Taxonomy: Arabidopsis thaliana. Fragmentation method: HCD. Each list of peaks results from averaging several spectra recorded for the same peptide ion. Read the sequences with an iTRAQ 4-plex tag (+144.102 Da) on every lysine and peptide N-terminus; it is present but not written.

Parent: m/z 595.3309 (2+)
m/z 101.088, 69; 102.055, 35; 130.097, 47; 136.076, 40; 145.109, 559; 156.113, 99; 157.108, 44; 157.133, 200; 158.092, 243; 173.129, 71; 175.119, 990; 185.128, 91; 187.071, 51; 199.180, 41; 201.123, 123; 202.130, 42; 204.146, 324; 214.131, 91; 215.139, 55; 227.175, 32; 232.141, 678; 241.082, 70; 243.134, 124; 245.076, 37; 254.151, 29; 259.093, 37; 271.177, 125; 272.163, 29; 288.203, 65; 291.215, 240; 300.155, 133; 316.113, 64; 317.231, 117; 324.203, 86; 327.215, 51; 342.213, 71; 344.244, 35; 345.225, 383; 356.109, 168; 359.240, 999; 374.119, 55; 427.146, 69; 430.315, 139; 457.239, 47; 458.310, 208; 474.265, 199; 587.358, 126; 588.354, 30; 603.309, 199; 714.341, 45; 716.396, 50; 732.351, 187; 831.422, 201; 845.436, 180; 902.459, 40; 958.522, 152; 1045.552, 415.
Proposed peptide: SLLEEDAIR (prob. 99%)
Monoisotopic mass: 1188.6472 Da
Explained intensity: 84%
Bonds covered: 8 of 8
Species: Arabidopsis thaliana
Identified fragments: 102.055 is imm E | 145.109 is whole tag | 157.108 is y1-H2O | 157.133 is internal AI-CO | 158.092 is y1-NH3 | 175.119 is y1 | 185.128 is internal AI | 187.071 is internal DA | 199.180 is internal LL-CO | 204.146 is a1 | 215.139 is internal LE-CO | 227.175 is internal LL | 232.141 is b1 | 241.082 is internal EE-H2O | 243.134 is internal LE | 245.076 is internal ED | 259.093 is internal EE | 271.177 is y2-NH3 | 288.203 is y2 | 300.155 is internal DAI | 316.113 is internal EDA | 317.231 is a2 | 327.215 is b2-H2O | 342.213 is y3-NH3 | 345.225 is b2 | 356.109 is internal EED-H2O | 359.240 is y3 | 374.119 is internal EED | 430.315 is a3 | 457.239 is y4-NH3 | 458.310 is b3 | 474.265 is y4 | 587.358 is b4 | 588.354 is b4+i | 603.309 is y5 | 714.341 is y6-H2O | 716.396 is b5 | 732.351 is y6 | 831.422 is b6 | 845.436 is y7 | 902.459 is b7 | 958.522 is y8